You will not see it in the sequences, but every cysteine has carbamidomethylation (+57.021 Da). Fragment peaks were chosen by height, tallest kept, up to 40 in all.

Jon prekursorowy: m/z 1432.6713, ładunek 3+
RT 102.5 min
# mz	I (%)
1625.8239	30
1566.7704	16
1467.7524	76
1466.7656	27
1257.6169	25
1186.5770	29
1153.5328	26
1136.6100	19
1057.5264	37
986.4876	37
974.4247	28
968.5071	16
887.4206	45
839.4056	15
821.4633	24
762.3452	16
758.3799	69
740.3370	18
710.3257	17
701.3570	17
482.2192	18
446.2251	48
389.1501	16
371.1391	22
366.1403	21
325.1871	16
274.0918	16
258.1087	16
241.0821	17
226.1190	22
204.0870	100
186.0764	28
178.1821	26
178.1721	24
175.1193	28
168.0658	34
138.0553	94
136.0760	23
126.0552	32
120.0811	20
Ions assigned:
ion	m/z
y1	175.1193
y6	701.3570
y7	758.3799
y8	887.4206
y9	986.4876
y10	1057.5264
y11	1186.5770
y12	1257.6169
y14	1467.7524
y16	1625.8239
b3	389.1501
b3-18	371.1391
immonium F	120.0811
immonium Y	136.0760
Putative peptide: EMQENDASMQNVVFDYLHATAFQGTPLAQ(+0.98)AVEGPSENVR via the M+1 peak
Match confidence: 0.55
Also possible: EMQENDASMQN(+0.98)VVFDYLHATAFQGTPLAQ(+0.98)AVEGPSENVR [0.15]; EMQENDASMQNVVFDYLHATAFQ(+0.98)GTPLAQ(+0.98)AVEGPSENVR [0.10]; anything else [0.20]
Precursor neutral mass: 4294.992 Da (M+1 peak)

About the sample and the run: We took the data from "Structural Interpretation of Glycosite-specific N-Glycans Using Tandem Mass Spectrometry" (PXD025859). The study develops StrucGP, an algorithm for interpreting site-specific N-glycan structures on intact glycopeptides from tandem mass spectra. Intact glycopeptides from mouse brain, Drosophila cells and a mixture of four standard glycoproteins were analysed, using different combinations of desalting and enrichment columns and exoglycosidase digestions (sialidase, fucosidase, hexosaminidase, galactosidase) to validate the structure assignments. Proteins reduced (DTT), alkylated (iodoacetamide), trypsin digested twice, desalted on C18/HLB; intact glycopeptides enriched by Oasis MAX and/or ZIC-HILIC in different orders; some treated with exoglycosidases; LC-MS/MS on Orbitrap Fusion Lumos with stepped collision energy. Experimental condition: organism: Mus musculus; material: brain; treatment: untreated; extract: MAX glycopeptide enrichment. The proteins underwent trypsin digestion. Fragment spectra were generated by HCD and measured on Orbitrap Fusion Lumos.